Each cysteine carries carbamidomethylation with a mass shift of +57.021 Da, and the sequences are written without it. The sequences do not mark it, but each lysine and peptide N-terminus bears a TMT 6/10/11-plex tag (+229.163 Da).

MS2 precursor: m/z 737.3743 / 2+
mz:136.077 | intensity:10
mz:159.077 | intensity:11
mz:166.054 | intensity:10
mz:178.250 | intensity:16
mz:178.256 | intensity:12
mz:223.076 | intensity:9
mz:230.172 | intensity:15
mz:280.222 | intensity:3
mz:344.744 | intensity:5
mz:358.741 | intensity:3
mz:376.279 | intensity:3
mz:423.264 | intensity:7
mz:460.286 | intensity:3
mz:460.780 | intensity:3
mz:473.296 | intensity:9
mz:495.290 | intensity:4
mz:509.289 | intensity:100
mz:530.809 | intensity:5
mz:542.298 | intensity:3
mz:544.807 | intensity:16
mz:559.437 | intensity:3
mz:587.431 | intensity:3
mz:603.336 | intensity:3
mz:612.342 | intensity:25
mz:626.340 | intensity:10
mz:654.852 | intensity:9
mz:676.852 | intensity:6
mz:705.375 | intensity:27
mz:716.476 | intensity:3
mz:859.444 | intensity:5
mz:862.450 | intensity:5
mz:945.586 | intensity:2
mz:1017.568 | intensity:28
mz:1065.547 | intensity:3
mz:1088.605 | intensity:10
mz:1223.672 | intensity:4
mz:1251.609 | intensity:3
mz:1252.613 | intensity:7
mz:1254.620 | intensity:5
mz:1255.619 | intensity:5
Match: KEEGDAYGM(ox)
Confidence: secure
Mods: oxidation on M9
Elemental formula: C57[13C]8H102N12[15N]2O22S
Monoisotopic mass: 1472.7223 Da
Precursor mass error: +8.0 ppm
Explained intensity: 64%
Bond coverage: 6 of 8
Species: Desulfitobacterium hafniense
Order not fixed by the main ion series: E3-D5
Marked peaks: Imm-Y (136.077) | y2-CH4SO (159.077) | y1 (166.054) | y2 (223.076) | intact tag (230.172) | b5++ (509.289) | b6++ (544.807) | a1 (559.437) | b1 (587.431) | b7++ (626.340) | b8++ (654.852) | p-CH4SO++ (705.375) | b2 (716.476) | b5 (1017.568) | b6 (1088.605)

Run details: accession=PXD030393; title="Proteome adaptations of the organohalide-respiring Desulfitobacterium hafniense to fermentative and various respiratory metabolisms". Sample origin: Desulfitobacterium hafniense DCB-2. Sample details: strain: DCB-2; material: cells; extract: OFF-Gel peptide fraction; fraction: 01. The protease here was trypsin. The spectra come from Orbitrap Fusion Lumos, and fragmentation was by HCD.